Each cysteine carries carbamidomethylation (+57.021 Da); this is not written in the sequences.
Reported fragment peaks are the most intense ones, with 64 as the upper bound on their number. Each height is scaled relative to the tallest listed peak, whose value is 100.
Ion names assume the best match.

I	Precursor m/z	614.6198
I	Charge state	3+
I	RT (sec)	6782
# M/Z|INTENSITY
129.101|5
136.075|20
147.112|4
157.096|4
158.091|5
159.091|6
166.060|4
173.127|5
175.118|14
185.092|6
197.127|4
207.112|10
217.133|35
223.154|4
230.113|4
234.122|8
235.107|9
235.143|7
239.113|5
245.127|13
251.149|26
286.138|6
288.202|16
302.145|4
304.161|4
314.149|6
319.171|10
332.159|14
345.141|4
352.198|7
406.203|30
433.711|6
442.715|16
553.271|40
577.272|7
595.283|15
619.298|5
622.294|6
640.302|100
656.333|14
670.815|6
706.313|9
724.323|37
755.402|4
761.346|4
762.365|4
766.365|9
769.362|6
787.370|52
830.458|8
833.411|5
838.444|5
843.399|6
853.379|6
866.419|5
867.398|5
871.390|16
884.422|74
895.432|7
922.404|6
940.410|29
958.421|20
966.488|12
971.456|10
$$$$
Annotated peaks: internal-SP-CO (157.096) | y1-NH3+ (158.091) | y1+ (175.118) | internal-SP (185.092) | internal-FS-CO (207.112) | internal-PF-CO (217.133) | a2+ (223.154) | internal-TQ (230.113) | internal-FS (235.107) | internal-HT (239.113) | internal-PF (245.127) | b2+ (251.149) | y3-NH3+ (302.145) | internal-FSP-H2O (314.149) | y3+ (319.171) | internal-FSP (332.159) | internal-TQD (345.141) | b3+ (352.198) | y4+ (406.203) | y8-H2O++ (433.711) | y8++ (442.715) | y5+ (553.271) | b5-H2O+ (577.272) | b5+ (595.283) | y6-H2O+ (622.294) | y6+ (640.302) | b6-H2O+ (706.313) | b6+ (724.323) | y7-H2O+ (769.362) | y7+ (787.370) | a7+ (843.399) | b7-H2O+ (853.379) | y8-H2O+ (866.419) | y8-NH3+ (867.398) | b7+ (871.390) | y8+ (884.422) | b8-H2O+ (940.410) | b8+ (958.421) | y9+ (971.456)
Peptide: LHTQDQ(+0.98)FSPFSFSSGR
Confidence: very high, 98%
Molecular formula: C82H116N22O27
Monoisotopic mass: 1840.8380 Da
Error: -0.2 ppm
Matched intensity: 79%
Cleavages seen: 12 of 15
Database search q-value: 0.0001
Source protein: Methylcrotonoyl-CoA carboxylase subunit alpha, mitochondrial (Mccc1, Q99MR8)
Residues: 524-539
Taxon: Mus musculus

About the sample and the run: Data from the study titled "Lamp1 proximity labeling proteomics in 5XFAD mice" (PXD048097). The sample comes from Mus musculus. Enzyme: trypsin. Spectra were recorded on Q Exactive using HCD fragmentation.